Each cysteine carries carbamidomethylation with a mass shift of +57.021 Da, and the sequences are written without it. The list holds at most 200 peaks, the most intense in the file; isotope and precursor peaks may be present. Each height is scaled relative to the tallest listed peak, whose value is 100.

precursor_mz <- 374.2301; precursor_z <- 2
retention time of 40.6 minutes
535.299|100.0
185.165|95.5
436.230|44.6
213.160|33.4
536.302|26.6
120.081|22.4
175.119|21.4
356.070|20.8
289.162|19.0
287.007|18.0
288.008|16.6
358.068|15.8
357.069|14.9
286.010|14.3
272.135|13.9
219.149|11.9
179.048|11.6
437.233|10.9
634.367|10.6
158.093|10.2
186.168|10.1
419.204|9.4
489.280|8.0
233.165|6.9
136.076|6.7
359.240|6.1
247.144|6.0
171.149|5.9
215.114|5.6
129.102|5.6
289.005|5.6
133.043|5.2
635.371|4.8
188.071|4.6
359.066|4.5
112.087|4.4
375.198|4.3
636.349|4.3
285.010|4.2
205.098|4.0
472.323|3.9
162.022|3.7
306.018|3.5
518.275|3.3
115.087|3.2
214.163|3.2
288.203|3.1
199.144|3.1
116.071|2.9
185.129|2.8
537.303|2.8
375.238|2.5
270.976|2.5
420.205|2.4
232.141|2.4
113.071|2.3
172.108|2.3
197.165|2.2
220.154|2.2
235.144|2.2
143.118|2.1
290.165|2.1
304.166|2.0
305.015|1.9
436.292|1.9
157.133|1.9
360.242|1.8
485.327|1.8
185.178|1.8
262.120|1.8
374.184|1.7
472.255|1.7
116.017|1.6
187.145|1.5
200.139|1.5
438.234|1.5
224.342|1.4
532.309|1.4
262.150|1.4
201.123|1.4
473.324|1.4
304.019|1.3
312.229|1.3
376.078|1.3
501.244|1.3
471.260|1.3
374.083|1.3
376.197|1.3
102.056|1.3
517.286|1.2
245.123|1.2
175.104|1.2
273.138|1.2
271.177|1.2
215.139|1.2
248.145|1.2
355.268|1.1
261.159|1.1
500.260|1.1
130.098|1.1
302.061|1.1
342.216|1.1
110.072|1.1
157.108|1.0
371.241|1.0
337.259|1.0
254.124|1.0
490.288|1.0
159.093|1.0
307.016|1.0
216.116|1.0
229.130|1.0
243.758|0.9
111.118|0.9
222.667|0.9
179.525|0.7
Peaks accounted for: 112.09 (immonium R-NH3) | 120.08 (immonium F) | 157.11 (y1-H2O+) | 158.09 (y1-NH3+) | 171.15 (VV-CO internal) | 175.12 (y1+) | 185.17 (a2+) | 186.17 (a2+ isotope) | 199.14 (VV internal) | 205.10 (FG internal) | 213.16 (b2+) | 214.16 (b2+ isotope) | 215.11 (y2-NH3+) | 216.12 (y2-NH3+ isotope) | 219.15 (VF-CO internal) | 220.15 (VF-CO internal isotope) | 232.14 (y2+) | 247.14 (VF internal) | 248.15 (VF internal isotope) | 262.12 (FGG internal) | 272.14 (y3-NH3+) | 273.14 (y3-NH3+ isotope) | 289.16 (y3+) | 290.17 (y3+ isotope) | 304.17 (VFG internal) | 312.23 (b3+) | 419.20 (y4-NH3+) | 420.21 (y4-NH3+ isotope) | 436.23 (y4+) | 437.23 (y4+ isotope) | 438.23 (y4+ 2nd isotope) | 518.28 (y5-NH3+) | 535.30 (y5+) | 536.30 (y5+ isotope) | 537.30 (y5+ 2nd isotope) | 634.37 (y6+) | 635.37 (y6+ isotope)
Best candidate: LVVFGGR
Confidence: secure
Modified residues: none; Error: +2.3 ppm; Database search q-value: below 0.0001; Order not shown by the fragments: none

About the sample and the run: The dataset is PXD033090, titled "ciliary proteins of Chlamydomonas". The sample material stems from Chlamydomonas reinhardtii. Sample conditions: strain: 21gr (CC-1690, mt+); genotype: wild type; material: cilia. The proteins had been digested by trypsin. MS2 spectra: HCD, acquired on Q Exactive HF.